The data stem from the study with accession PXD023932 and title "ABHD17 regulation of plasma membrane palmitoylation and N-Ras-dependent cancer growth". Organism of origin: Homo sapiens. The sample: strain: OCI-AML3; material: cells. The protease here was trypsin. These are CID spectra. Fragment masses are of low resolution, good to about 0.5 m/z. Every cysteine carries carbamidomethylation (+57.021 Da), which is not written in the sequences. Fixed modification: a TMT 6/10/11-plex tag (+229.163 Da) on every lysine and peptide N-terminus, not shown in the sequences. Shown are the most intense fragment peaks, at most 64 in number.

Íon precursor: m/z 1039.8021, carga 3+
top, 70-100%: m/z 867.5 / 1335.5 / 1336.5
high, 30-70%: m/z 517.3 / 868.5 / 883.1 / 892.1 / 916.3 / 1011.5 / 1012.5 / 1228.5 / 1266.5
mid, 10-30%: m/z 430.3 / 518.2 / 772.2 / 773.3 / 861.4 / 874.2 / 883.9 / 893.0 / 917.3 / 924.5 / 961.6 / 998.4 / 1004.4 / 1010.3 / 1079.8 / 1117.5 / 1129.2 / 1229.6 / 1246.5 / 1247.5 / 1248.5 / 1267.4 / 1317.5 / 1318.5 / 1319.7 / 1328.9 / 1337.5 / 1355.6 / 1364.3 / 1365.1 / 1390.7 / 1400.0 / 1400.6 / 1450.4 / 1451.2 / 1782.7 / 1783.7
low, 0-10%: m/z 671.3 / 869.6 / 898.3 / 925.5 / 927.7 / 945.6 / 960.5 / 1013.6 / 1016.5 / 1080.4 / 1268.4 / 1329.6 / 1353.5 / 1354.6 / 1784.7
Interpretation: EASPGPVGSPDEEDGEPDYVNGEVAATEA (good)
Modifications: only the fixed ones
Calculated mass: 3116.3785 Da
Error: +1.9 ppm
Share of listed intensity explained: 63%
Bonds covered: 14 of 28
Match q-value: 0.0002
Protein's organism: Homo sapiens
Observed mass: 3116.384 Da
Order not fixed by the main ion series: E1-A2, P4-G5, P6-V7, P10-E16, P17-D18, N21-V24, E28-A29
Fragment matches: b2 (430.3); b3 (517.3); b3 M+1 (518.2); b5 (671.3); y9 (861.4); b7 (867.5); b7 M+1 (868.5); b16-H2O 2+ (883.1); b16 2+ (892.1); b8 (924.5); b8 M+1 (925.5); y10 (960.5); b18 2+ (998.4); b9 (1011.5); b9 M+1 (1012.5); b19 2+ (1079.8); b20 2+ (1129.2); y13-H2O (1317.5); y13-H2O M+1 (1318.5); b24-H2O 2+ (1319.7); b24 2+ (1328.9); y13 (1335.5); y13 M+1 (1336.5); b25 2+ (1364.3); b26-H2O 2+ (1390.7); b26 2+ (1400.0); b27 2+ (1450.4); b16 (1782.7); b16 M+1 (1783.7)